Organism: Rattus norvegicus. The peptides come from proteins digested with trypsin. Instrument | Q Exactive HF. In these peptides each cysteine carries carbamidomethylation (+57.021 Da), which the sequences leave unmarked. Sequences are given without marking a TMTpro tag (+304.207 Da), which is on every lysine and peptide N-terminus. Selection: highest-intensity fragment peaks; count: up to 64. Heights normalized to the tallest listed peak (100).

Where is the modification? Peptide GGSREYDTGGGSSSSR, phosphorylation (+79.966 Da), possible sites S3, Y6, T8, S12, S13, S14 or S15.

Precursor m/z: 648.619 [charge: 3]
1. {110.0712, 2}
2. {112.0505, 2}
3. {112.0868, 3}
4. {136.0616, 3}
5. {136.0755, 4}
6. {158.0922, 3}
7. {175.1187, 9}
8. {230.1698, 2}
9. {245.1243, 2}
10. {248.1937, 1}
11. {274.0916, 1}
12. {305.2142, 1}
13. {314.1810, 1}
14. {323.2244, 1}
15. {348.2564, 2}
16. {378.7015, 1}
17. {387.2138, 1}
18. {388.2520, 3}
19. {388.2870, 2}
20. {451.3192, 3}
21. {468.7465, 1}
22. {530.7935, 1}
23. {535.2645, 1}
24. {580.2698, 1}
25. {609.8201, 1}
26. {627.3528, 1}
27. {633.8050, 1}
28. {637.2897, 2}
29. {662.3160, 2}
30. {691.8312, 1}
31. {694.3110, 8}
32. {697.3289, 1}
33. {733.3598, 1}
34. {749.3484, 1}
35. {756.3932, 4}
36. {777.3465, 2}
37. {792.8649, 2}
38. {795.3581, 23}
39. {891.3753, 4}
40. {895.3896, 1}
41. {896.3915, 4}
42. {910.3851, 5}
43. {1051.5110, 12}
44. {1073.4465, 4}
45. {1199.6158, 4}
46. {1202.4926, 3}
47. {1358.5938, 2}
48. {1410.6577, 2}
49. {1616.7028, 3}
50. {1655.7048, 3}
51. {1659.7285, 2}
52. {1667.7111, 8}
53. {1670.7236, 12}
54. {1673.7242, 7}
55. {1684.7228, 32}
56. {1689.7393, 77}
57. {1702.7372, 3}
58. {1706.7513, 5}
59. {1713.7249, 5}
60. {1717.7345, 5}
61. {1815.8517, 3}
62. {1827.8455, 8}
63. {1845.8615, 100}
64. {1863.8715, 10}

The assignment to S3 agrees with y11 at 1073.4465, y12 at 1202.4926 and y13 at 1358.5938, while the assignment to Y6 does not. For y9 at 795.3581, y10 at 910.3851 and y11 at 1073.4465, S3 gives a match and placement on T8 gives none. y8 at 694.3110, y9 at 795.3581 and y10 at 910.3851: consistent with S3, not with S12. It is on S3, making the peptide GGS(ph)REYDTGGGSSSSR.

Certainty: confident
Peaks accounted for: 795.3581 is y9; 1051.5110 is b7-H3PO4; 175.1187 is y1; 694.3110 is y8; 910.3851 is y10; 136.0755 is immonium Y; 1073.4465 is y11; 1202.4926 is y12; 112.0868 is immonium R-NH3; 158.0922 is y1-NH3; 1410.6577 is b12-H3PO4; 792.8649 is b14-H3PO4++; 245.1243 is y2-NH3; 1358.5938 is y13; 777.3465 is y9-H2O; 662.3160 is b11-H3PO4++; 637.2897 is y7; 468.7465 is b6-H3PO4++; 305.2142 is whole tag; 387.2138 is b5-H3PO4++; 633.8050 is b10-H3PO4++; 580.2698 is y6; 749.3484 is b13-H3PO4++